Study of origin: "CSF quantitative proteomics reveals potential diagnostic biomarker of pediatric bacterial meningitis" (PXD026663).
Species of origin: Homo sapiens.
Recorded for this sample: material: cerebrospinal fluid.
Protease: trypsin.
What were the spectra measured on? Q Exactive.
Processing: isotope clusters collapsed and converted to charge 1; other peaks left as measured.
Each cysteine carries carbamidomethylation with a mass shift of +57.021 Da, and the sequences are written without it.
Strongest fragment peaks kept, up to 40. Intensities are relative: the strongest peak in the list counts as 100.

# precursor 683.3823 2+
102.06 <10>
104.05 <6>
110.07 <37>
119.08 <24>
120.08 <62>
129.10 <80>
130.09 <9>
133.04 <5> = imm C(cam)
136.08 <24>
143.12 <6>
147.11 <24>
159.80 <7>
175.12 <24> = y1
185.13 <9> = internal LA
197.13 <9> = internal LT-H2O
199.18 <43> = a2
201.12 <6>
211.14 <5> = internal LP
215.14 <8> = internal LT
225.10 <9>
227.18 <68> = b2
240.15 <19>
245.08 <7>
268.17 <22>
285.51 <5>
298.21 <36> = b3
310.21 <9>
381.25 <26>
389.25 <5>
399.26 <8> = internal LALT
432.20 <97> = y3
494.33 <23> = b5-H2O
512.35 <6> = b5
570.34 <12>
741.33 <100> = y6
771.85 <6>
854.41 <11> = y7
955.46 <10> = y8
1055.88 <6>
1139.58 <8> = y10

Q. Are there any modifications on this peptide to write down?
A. The answer is no.

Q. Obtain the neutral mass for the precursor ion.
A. Evaluating 2 × (m/z − 1.00728) gives 1364.750 Da.

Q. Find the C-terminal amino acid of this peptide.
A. The residue is arginine (R).

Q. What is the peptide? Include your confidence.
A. LLALTLPPDPCR (0.99)

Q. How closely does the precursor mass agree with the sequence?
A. Against the calculated m/z of 683.3816, the error is +1.1 ppm.